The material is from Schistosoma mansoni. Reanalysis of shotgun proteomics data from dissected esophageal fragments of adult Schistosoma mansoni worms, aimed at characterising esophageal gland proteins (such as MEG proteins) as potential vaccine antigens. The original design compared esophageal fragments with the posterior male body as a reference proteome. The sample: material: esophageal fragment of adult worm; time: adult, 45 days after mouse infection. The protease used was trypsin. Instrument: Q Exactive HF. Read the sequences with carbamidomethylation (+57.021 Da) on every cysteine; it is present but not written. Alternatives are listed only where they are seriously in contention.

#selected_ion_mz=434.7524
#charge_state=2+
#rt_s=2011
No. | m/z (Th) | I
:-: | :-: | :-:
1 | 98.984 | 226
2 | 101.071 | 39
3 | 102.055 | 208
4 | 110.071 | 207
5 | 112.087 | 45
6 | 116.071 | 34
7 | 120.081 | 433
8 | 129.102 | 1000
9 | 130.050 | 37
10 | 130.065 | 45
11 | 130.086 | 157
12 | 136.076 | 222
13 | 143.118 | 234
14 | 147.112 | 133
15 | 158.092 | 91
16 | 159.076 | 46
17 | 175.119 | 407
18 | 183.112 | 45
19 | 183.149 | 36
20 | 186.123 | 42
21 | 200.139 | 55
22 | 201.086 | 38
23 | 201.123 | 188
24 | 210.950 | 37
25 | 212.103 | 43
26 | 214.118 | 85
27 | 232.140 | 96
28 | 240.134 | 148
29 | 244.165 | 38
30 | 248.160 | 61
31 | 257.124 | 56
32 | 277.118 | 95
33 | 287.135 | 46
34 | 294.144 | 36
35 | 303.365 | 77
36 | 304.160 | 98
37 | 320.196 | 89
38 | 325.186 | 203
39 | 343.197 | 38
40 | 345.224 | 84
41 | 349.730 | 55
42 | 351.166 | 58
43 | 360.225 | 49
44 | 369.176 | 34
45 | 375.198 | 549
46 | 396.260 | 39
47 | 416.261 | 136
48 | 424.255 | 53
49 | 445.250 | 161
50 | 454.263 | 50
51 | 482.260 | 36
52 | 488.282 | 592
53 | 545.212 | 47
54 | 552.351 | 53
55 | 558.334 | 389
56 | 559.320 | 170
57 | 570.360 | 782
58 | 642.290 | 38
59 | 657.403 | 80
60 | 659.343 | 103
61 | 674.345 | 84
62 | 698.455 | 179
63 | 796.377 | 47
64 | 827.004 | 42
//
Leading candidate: NPVLNVGR (0.90)
Elemental formula: C37H65N13O11; Calculated mass: 867.4926 Da; Mass error: -2.8 ppm; Bonds covered: 5 of 7; Precursor neutral mass: 867.490 Da; Order not shown by the fragments: N1-P2, N5-V6
Matched peaks: 112.087 Imm-R-NH3, 158.092 y1-NH3, 175.119 y1, 212.103 b2, 232.140 y2, 294.144 b3-NH3, 396.260 a4, 424.255 b4, 445.250 y4, 558.334 y5, 657.403 y6